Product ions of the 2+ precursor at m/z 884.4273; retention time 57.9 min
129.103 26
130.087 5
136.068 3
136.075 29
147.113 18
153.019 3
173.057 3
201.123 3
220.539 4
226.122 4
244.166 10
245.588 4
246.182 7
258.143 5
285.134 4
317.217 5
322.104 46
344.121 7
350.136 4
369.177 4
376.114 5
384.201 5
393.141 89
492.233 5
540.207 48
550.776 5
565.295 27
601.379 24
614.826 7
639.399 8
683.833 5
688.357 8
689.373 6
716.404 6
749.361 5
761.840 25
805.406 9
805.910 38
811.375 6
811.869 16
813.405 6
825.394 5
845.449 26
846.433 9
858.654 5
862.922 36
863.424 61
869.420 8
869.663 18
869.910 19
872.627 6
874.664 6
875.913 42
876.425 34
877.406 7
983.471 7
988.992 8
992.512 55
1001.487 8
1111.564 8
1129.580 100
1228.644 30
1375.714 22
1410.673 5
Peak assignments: 147.113 (y1), 246.182 (y2), 317.217 (y3), 601.379 (y6), 716.404 (y7), 845.449 (y8), 992.512 (y9), 1129.580 (y10), 565.295 (y10²⁺), 1228.644 (y11), 614.826 (y11²⁺), 1375.714 (y12), 688.357 (y12²⁺), 805.406 (y14²⁺), 322.104 (b2), 393.141 (b3), 540.207 (b4), 761.840 (b13²⁺), 811.375 (b14²⁺), 129.103 (y1-H2O), 130.087 (y1-NH3), 1111.564 (y10-H2O), 875.913 (prec-NH3²⁺), 285.134 (internal HF), 384.201 (internal FVH), 136.075 (imm Y)
Candidate sequences: {"(carb)-DYAFVHFEDRGAAVK": "99%"}
Calculated mass: 1766.8376 Da | Mass error: +1.4 ppm

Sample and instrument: This sample is of Homo sapiens origin. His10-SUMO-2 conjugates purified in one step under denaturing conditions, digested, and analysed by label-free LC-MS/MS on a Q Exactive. Experimental condition: strain: U2OS; treatment: hydroxyurea; time: 24 h; extract: His10-SUMO-2 conjugate purification (denaturing). Peptides were generated by digestion with trypsin. The data were collected using HCD fragmentation.